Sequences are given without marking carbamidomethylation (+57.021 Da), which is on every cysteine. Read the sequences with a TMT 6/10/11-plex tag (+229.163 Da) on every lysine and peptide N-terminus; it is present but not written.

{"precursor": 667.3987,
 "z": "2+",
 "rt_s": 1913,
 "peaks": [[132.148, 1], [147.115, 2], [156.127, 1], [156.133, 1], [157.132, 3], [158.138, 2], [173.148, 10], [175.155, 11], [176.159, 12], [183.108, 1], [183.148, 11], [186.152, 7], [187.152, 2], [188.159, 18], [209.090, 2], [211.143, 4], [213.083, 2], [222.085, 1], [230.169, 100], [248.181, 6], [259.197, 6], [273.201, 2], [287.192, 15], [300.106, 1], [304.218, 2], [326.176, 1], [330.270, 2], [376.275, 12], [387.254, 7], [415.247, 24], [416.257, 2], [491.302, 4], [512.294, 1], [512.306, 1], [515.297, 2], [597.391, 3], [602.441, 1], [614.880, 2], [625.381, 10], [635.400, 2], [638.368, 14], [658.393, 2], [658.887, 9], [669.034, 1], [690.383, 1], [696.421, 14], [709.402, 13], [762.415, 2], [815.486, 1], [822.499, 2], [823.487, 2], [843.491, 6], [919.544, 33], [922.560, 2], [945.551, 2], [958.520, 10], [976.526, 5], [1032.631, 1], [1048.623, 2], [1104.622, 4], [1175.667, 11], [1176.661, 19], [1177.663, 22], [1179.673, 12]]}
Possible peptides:
* GQPLAFDK	very strong
Mods: only the fixed ones; Elemental formula: C56[13C]8H102N12[15N]2O16; Mass error: +1.6 ppm; Explained intensity: 59%; Cleavages seen: 7 of 7; Source protein: Arginine biosynthesis bifunctional protein ArgJ beta chain (HaLaN_02922, A0A699YD62); Residues whose order the peaks leave open: none
Ion assignments: 230.169 -> whole tag; 259.197 -> a1; 287.192 -> b1; 376.275 -> y1; 387.254 -> a2; 415.247 -> b2; 491.302 -> y2; 512.306 -> b3; 515.297 -> y7-H2O^2; 597.391 -> a4; 625.381 -> b4; 638.368 -> y3; 658.393 -> precursor-H2O^2; 658.887 -> precursor-NH3^2; 696.421 -> b5; 709.402 -> y4; 822.499 -> y5; 843.491 -> b6; 919.544 -> y6; 958.520 -> b7

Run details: Experimental condition: organism: Haematococcus pluvialis; material: extracellular vesicles from culture medium; treatment: high light (350 µmol/m2/s) and sodium acetate (45 mM) stress; extract: exosome protein extraction kit, tryptic peptides; method: TMT labelling, HPLC fractionation, LC-MS/MS. Digestion enzyme: trypsin.